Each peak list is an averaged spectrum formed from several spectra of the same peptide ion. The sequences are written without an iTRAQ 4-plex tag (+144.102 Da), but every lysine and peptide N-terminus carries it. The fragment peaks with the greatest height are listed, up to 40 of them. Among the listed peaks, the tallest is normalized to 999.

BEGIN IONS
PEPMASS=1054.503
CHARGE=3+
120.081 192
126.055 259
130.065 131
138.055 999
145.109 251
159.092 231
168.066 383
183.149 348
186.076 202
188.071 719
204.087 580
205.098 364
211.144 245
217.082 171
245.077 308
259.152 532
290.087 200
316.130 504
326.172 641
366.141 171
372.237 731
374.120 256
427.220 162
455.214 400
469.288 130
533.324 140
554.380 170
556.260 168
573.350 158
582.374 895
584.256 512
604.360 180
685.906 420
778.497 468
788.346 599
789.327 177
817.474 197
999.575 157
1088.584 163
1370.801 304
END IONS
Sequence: NLPLPVPNRPQPPS(ph)PGEEETPLDEEW, favoured / NLPLPVPNRPQPPSPGEEET(ph)PLDEEW, outside chance
Ion assignments, taking the likeliest candidate:
cleaved tag: 145.109
imm W: 159.092
internal LP-CO: 183.149
y1: 205.098
internal LP: 211.144
internal DE-CO: 217.082
internal DE: 245.077
b1: 259.152
y2-H2O: 316.130
internal PLD: 326.172
b2: 372.237
internal DEE: 374.120
internal TPLD: 427.220
internal PLDE: 455.214
b3: 469.288
a4: 554.380
b9++: 573.350
b4: 582.374
internal PLDEE: 584.256
b11++: 685.906
b6: 778.497
y6: 788.346
b14-H3PO4++: 817.474
b11: 1370.801

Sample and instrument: Sample organism: Mus musculus. Fragmentation mode: HCD.